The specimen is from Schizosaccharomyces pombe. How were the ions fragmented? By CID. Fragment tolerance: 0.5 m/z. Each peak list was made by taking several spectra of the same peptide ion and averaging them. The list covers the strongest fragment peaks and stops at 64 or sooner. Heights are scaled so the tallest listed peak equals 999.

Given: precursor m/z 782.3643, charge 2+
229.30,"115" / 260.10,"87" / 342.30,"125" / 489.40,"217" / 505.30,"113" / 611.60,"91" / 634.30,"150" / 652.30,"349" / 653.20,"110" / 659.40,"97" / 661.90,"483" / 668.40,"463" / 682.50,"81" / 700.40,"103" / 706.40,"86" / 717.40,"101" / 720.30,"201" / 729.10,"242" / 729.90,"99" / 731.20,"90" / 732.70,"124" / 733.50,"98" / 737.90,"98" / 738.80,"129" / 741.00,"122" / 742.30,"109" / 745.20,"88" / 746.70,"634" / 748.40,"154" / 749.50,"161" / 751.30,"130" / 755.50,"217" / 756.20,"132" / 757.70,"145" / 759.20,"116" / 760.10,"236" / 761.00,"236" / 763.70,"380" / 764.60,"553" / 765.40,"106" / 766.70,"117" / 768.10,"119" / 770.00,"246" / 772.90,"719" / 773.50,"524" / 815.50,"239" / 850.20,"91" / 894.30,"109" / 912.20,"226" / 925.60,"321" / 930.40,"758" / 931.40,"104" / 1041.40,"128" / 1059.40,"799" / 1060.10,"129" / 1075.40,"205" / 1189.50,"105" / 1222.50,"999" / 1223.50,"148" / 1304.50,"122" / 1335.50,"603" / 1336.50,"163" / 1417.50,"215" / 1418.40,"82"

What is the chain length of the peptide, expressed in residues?
12 residues.

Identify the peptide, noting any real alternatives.
#1 VEIYEDYYNDIK 0.99

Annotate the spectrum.
260.10 y2 | 652.30 y5 | 815.50 y6 | 930.40 y7 | 1059.40 y8 | 1222.50 y9 | 1335.50 y10 | 668.40 y10++ | 732.70 y11++ | 342.30 b3 | 505.30 b4 | 634.30 b5 | 1075.40 b8 | 1189.50 b9 | 1304.50 b10 | 1417.50 b11 | 1041.40 y8-H2O | 731.20 b6-H2O | 894.30 b7-H2O | 772.90 precursor-H2O++ | 653.20 y5 iso1 | 931.40 y7 iso1 | 1223.50 y9 iso1 | 1336.50 y10 iso1 | 1418.40 b11 iso1